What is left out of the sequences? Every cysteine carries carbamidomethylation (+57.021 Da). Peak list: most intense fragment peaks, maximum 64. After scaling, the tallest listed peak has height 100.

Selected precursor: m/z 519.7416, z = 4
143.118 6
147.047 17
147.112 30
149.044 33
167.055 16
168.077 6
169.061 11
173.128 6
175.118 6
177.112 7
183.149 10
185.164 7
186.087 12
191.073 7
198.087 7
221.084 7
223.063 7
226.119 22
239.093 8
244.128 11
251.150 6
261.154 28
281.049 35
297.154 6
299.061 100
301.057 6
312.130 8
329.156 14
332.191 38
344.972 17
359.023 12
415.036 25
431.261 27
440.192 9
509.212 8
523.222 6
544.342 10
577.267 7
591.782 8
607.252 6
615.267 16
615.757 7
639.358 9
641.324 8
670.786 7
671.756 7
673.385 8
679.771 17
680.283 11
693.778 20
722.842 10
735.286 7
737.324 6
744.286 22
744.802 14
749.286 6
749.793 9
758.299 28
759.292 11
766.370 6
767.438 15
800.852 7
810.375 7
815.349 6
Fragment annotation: {"y1": 147.112, "y2": 261.154, "y3": 332.191, "y4": 431.261, "y5": 544.342, "y6": 673.385, "y10^2": 591.782, "y11^2": 641.324, "y12^2": 722.842, "y13^2": 766.370, "b2": 186.087, "y2-NH3": 244.128, "b2-H2O": 168.077, "b2-NH3": 169.061, "b4-H2O": 312.130, "b5-H2O": 440.192}
Likeliest peptide: QGGSQSSYVLQTEELVANK with a calcium ion in place of two protons (+37.947 Da); the site is not settled
Probability correct: 90%
Lower-ranked matches: nothing close
Source protein: Semenogelin-1 (SEMG1, P04279); Species: Homo sapiens

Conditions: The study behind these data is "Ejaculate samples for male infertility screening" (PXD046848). The sample was sourced from Homo sapiens. The sample: material: whole ejaculate; clinical group: healthy normozoospermic fertile. Proteins were cut into peptides with trypsin. Source instrument: Q Exactive HF.